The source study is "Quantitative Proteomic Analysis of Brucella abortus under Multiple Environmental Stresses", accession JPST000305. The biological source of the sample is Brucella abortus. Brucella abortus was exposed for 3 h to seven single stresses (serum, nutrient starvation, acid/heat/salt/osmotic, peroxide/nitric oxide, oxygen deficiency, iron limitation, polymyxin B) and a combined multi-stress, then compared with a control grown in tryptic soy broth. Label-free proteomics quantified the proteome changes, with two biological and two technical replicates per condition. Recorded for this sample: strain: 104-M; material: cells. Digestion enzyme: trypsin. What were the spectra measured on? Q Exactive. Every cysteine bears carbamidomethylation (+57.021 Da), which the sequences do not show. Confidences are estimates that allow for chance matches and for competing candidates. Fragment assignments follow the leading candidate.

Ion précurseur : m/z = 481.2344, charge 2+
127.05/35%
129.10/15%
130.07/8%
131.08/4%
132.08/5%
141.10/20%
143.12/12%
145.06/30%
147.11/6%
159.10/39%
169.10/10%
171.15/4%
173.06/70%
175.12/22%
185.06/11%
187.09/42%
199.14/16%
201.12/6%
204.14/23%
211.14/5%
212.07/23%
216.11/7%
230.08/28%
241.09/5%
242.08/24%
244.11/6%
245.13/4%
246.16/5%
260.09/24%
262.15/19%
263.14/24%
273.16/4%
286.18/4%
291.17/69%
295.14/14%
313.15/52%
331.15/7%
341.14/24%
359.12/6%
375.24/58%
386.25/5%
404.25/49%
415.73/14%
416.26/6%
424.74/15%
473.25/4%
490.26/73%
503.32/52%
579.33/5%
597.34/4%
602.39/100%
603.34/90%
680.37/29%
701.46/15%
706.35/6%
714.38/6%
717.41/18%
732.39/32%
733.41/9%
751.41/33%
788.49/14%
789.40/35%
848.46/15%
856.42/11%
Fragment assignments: 175.12 = y_1, 262.15 = y_2, 375.24 = y_3, 490.26 = y_4, 732.39 = y_6, 173.06 = b_2, 230.08 = b_3, 359.12 = b_4, 245.13 = y_2-NH3, 714.38 = y_6-H2O, 145.06 = a_2
Candidate sequences:
1. DGGELDLSR (very high, 99%)
Modified residues: none | Molecular formula: C38H64N12O17 | Error: +3.1 ppm | Intensity explained: 24% | Cleavages seen: 7 of 8 | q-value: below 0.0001 | Taxon: Brucella abortus | Neutral mass: 960.454 Da | Residues the ladder does not order: D1-G2
Probably co-isolated: GDSVVVLSGK (2+), giving 147.11 = y_1, 204.14 = y_2, 260.09 = b_3, 291.17 = y_3, 404.25 = y_4, 503.32 = y_5, 602.39 = y_6, 701.46 = y_7, 788.49 = y_8